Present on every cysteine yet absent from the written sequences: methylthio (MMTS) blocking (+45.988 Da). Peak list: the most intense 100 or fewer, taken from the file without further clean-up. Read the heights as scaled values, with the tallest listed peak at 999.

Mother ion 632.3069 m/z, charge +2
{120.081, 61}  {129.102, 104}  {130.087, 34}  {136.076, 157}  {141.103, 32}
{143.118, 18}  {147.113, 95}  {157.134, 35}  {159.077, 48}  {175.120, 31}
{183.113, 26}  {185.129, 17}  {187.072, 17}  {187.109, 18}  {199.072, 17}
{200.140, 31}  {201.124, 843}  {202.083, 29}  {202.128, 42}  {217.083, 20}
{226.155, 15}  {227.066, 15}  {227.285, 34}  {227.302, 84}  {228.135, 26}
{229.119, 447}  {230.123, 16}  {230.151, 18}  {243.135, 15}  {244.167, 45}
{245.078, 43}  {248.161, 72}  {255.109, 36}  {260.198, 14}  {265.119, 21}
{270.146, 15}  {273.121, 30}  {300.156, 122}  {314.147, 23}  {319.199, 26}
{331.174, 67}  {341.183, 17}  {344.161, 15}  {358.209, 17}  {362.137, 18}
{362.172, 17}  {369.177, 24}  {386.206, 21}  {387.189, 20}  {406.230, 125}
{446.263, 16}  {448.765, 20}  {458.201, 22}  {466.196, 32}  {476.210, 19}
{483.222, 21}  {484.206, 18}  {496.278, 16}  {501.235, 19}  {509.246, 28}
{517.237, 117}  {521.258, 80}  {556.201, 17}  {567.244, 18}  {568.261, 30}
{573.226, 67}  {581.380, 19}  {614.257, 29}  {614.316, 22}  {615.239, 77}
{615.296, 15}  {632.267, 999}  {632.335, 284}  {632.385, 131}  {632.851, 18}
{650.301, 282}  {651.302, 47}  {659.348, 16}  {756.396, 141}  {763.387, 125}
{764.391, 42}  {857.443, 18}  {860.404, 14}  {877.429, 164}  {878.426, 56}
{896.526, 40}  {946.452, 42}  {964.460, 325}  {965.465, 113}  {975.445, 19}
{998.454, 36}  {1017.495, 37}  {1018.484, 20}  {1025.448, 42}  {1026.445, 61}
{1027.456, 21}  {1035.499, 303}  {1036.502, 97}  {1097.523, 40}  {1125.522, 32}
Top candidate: DLASNIEDSATK - 99%
Formula: C51H86N14O23; Backbone bonds with an ion: 10 of 11; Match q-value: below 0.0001; Measured neutral mass: 1262.599 Da
Marked peaks:
mz,ion
201.124,a2
229.119,b2
964.460,y9
1035.499,y10
650.301,y6
877.429,y8
763.387,y7
406.230,y4
300.156,b3
965.465,y9 M+1
129.102,y1-H2O
1036.502,y10 M+1
147.113,y1
521.258,y5
248.161,y2
878.426,y8 M+1
159.077,internal AS
651.302,y6 M+1
245.078,internal ED
764.391,y7 M+1
202.128,a2 M+1
946.452,y9-H2O
1017.495,y10-H2O
255.109,internal ASN-H2O
998.454,b10-H2O
157.134,internal LA-CO
130.087,y1-NH3
200.140,internal NI-CO
273.121,internal ASN
202.083,internal SN
509.246,y10-H2O^2+
319.199,y3
228.135,internal NI
369.177,b4-H2O
614.316,b6
483.222,b5-H2O
386.206,internal LASN
387.189,b4
217.083,internal ED-CO
501.235,b5
484.206,b5-NH3
230.151,y2-H2O
185.129,internal LA
230.123,b2 M+1
243.135,internal IE
227.066,internal ED-H2O
860.404,y8-NH3

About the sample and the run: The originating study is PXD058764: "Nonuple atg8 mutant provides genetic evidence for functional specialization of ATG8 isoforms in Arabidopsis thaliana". The biological source of the sample is Arabidopsis thaliana. Protein digestion was performed with trypsin. Spectra from Orbitrap Exploris 480, fragmentation method HCD.